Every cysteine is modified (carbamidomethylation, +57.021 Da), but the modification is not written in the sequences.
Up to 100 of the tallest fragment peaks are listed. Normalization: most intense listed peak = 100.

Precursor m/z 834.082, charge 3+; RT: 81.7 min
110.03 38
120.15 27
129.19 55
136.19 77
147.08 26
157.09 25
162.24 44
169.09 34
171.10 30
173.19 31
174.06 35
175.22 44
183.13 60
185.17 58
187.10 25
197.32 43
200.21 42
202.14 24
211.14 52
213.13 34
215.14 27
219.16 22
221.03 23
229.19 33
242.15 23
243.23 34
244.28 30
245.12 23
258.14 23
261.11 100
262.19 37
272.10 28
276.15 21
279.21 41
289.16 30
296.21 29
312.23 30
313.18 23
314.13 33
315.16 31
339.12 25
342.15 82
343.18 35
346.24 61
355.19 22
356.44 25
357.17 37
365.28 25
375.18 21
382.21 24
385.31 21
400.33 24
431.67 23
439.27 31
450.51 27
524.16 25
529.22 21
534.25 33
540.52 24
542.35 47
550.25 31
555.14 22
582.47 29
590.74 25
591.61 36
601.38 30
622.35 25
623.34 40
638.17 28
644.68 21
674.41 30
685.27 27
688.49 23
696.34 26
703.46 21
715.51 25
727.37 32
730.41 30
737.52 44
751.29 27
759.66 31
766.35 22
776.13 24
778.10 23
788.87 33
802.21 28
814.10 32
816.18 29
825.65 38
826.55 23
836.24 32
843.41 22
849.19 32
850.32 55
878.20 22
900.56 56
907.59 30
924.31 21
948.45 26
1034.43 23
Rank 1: (+26)-VYGYNNIPDEPIQAGLIM(ox)GTHR (strong)
Matched intensity: 13%
Assigned peaks: {"136.19": "imm. Y", "346.24": "b3", "900.56": "y8", "175.22": "y1", "623.34": "b5", "110.03": "imm. H", "312.23": "y2", "289.16": "b2", "730.41": "y6", "843.41": "y7"}

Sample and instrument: Sample from Salmonella phage SPN3US. Sample details: material: cells; medium: M9CA medium with glucose. Protease used: trypsin. Mass spectrometer used: Orbitrap Fusion Lumos. Low-resolution MS/MS; allow 0.5 m/z on fragment masses.